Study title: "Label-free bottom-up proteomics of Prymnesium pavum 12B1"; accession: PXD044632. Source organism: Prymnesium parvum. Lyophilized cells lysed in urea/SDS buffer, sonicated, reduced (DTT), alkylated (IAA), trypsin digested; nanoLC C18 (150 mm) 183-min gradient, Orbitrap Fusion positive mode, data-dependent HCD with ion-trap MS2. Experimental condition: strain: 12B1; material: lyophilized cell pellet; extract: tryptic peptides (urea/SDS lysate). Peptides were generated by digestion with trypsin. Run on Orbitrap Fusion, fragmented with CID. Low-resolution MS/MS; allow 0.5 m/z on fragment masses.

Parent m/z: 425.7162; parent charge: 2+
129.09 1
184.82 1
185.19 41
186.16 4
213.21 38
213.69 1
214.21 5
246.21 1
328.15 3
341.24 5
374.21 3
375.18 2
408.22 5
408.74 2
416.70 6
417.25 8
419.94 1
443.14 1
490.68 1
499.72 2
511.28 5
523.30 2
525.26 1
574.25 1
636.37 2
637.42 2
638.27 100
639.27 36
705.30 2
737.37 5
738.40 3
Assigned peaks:
185.19  a2
213.21  b2
328.15  b3
408.22  y3
416.70  prec-H2O 2+
523.30  y4
638.27  y5
639.27  y5 M+1
737.37  y6
738.40  y6 M+1
ID: LVDDFNK [confident]
Elemental formula: C38H59N9O13 | Calculated monoisotopic mass: 849.4232 Da | Mass error: -6.3 ppm | Intensity explained: 83% | Bond coverage: 4 of 6 | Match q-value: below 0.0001 | Observed mass: 849.418 Da